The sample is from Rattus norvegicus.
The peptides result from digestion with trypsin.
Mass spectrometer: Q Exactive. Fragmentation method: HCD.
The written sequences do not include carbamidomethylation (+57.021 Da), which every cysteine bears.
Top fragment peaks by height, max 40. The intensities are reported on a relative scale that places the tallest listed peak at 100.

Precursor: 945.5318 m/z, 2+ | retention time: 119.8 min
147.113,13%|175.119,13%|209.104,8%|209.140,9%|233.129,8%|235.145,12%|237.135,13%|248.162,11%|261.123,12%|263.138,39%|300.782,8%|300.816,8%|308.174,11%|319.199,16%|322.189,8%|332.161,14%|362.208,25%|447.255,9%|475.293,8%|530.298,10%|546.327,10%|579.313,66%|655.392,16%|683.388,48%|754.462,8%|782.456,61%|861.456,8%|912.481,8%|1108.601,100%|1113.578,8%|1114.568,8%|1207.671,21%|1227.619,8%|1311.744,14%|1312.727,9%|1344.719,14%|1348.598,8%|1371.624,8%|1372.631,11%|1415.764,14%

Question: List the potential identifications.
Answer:
1. VYVIAHVPVGYLPYATK 99%

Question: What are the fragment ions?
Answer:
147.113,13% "y1"|175.119,13% "none"|209.104,8% "int(AH)"|209.140,9% "int(HV-CO)"|233.129,8% "int(PY-CO)"|235.145,12% "a2"|237.135,13% "int(HV)"|248.162,11% "y2"|261.123,12% "int(PY)"|263.138,39% "b2"|300.782,8% "none"|300.816,8% "none"|308.174,11% "none"|319.199,16% "y3"|322.189,8% "int(IAH)"|332.161,14% "int(PYA)"|362.208,25% "b3"|447.255,9% "none"|475.293,8% "b4"|530.298,10% "int(PVGYL)"|546.327,10% "b5"|579.313,66% "y5"|655.392,16% "a6"|683.388,48% "b6"|754.462,8% "a7"|782.456,61% "b7"|861.456,8% "none"|912.481,8% "y8"|1108.601,100% "y10"|1113.578,8% "none"|1114.568,8% "none"|1207.671,21% "y11"|1227.619,8% "none"|1311.744,14% "b12"|1312.727,9% "none"|1344.719,14% "y12"|1348.598,8% "none"|1371.624,8% "none"|1372.631,11% "none"|1415.764,14% "y13"